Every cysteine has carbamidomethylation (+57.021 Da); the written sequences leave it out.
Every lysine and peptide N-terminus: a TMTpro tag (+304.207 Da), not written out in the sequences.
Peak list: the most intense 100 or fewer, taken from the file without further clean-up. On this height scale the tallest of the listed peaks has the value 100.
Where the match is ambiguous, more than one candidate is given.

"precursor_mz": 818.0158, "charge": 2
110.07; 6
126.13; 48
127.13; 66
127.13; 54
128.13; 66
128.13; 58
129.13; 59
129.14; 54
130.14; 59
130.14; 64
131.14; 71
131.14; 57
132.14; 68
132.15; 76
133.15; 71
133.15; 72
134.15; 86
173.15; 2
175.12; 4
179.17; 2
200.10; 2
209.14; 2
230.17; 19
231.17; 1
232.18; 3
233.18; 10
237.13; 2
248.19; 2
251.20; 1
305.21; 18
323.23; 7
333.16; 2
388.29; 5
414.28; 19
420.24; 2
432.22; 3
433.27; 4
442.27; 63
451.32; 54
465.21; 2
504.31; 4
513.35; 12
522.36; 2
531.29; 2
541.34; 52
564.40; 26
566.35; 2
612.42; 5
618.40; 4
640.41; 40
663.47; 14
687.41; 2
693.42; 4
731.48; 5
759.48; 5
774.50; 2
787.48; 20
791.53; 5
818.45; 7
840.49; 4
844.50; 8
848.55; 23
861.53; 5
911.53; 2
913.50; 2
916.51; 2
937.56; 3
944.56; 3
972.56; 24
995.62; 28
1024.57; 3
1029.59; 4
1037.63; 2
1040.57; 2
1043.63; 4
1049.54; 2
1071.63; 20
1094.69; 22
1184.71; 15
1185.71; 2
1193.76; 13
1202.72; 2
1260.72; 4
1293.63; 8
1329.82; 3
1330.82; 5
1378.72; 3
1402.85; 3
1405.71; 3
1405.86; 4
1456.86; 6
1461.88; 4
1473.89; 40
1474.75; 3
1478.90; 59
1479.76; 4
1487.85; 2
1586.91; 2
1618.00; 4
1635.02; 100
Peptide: HVVFGQVIK
Chance of being right: 0.99
Modified residues: only the fixed ones
Molecular formula: C65[13C]14H129N15[15N]4O17
Share of listed intensity explained: 85%
Bonds covered: 8 of 8
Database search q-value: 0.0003
Protein: Peptidyl-prolyl cis-trans isomerase D (PPID, A0A9F2R5I7)
Protein positions: 146-154
Species: Python bivittatus
Neutral mass: 1634.017 Da
Fragment assignments: H immonium = 110.07 | tag reporter = 126.13 | tag reporter = 127.13 | tag reporter = 127.13 | tag reporter = 128.13 | tag reporter = 128.13 | tag reporter = 129.13 | tag reporter = 129.14 | tag reporter = 130.14 | tag reporter = 130.14 | tag reporter = 131.14 | tag reporter = 131.14 | tag reporter = 132.14 | tag reporter = 132.15 | tag reporter = 133.15 | tag reporter = 133.15 | tag reporter = 134.15 | tag ion = 305.21 | FGQ internal = 333.16 | a(1) = 414.28 | VFGQ internal = 432.22 | b(1) = 442.27 | y(1) = 451.32 | a(2) = 513.35 | b(2) = 541.34 | y(2) = 564.40 | a(3) = 612.42 | b(3) = 640.41 | y(3) = 663.47 | a(4) = 759.48 | y(4)-NH3 = 774.50 | b(4) = 787.48 | y(4) = 791.53 | b(5) = 844.50 | y(5) = 848.55 | a(6) = 944.56 | b(6) = 972.56 | y(6) = 995.62 | a(7) = 1043.63 | b(7) = 1071.63 | y(7) = 1094.69 | b(8) = 1184.71 | b(8) isotope = 1185.71 | y(8) = 1193.76 | prec = 1635.02

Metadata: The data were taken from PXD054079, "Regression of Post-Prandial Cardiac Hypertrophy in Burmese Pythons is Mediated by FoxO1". The sample was sourced from Python bivittatus. Sample conditions: material: heart ventricle tissue; mixed: pooled feeding timepoints (TMT multiplex). Digestion was done with trypsin. MS used: Q Exactive HF-X. Peaks come from MaxQuant's processed lists, in which most multiply charged fragments are given as 1+.